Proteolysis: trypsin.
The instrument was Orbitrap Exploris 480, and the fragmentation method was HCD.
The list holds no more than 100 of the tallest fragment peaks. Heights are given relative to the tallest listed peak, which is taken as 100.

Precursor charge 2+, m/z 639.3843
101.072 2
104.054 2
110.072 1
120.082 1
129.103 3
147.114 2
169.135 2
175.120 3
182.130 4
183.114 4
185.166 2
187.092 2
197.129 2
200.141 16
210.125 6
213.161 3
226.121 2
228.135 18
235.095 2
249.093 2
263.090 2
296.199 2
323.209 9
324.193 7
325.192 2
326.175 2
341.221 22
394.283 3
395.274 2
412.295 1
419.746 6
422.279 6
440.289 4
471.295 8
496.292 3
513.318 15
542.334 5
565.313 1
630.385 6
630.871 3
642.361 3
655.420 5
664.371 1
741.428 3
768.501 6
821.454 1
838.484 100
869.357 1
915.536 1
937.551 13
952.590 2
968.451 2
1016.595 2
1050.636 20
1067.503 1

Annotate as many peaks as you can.
175.120 is y1 +R | 513.318 is y5 | 642.361 is y6 +E | 741.428 is y7 +V | 838.484 is y8 +P | 419.746 is y8 2+ | 937.551 is y9 +V | 1050.636 is y10 +L | 228.135 is b2 +QV | 341.221 is b3 +L | 440.289 is b4 +V | 496.292 is y5-NH3 | 821.454 is y8-NH3 | 210.125 is b2-H2O | 323.209 is b3-H2O | 324.193 is b3-NH3 | 422.279 is b4-H2O | 101.072 is a1 | 200.141 is a2 | 412.295 is a4 | 630.385 is precursor-H2O 2+ | 630.871 is precursor-NH3 2+ | 169.135 is internal VP-CO | 185.166 is internal VL-CO | 197.129 is internal VP | 213.161 is internal VL | 296.199 is internal VPV | 326.175 is internal PVE

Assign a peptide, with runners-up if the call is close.
QVLVPVEPGLAR (confidence 99%)
Likely co-fragmented peptide: MMTM[Oxidation]LLAPQVK/2 at m/z 639.84, with 147.114 is y1 | 263.090 is b2 | 471.295 is y4 | 542.334 is y5 | 655.420 is y6 | 768.501 is y7 | 915.536 is y8